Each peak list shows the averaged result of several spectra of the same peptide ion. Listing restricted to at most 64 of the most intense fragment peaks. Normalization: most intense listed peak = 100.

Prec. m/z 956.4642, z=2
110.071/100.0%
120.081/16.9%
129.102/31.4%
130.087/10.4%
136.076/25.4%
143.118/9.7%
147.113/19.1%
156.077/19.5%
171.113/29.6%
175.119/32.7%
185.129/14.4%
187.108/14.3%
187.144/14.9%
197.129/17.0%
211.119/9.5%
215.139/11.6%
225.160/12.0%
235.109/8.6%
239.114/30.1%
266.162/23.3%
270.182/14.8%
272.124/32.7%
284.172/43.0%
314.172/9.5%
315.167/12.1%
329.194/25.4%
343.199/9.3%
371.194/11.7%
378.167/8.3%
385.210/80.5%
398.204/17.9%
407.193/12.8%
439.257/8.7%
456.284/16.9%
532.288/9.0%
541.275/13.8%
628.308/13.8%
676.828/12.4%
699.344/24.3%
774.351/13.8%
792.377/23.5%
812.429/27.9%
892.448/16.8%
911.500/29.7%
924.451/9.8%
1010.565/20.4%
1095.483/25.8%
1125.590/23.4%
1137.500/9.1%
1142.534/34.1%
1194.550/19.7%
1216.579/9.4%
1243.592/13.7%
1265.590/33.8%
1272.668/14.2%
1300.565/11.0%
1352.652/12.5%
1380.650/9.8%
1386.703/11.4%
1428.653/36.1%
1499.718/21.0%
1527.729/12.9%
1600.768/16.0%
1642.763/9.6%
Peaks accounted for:
110.071	H immonium
120.081	F immonium
129.102	y1-H2O
130.087	y1-NH3
136.076	Y immonium
143.118	a2
147.113	y1
171.113	b2
187.108	internal VS
211.119	internal TH-CO
235.109	internal YA
239.114	internal TH
266.162	y2-H2O
270.182	b3
272.124	internal GVD
284.172	y2
314.172	internal VDV
371.194	internal GVDV
378.167	internal DVY
385.210	b4
532.288	y4
1095.483	y9
1142.534	b11
1194.550	y10
1243.592	b12
1265.590	y11
1352.652	a13
1380.650	b13
1428.653	y12
1642.763	y14
Potential peptides:
- LGVDVYAVSTDTHFTHK plus a sodium ion in place of a proton (+21.982 Da), site not determined: near certain
Protein: Alkyl hydroperoxide reductase C (ahpC, P0AE08)
Taxon: Escherichia coli

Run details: Biological source: Escherichia coli. Peptides were fragmented with HCD.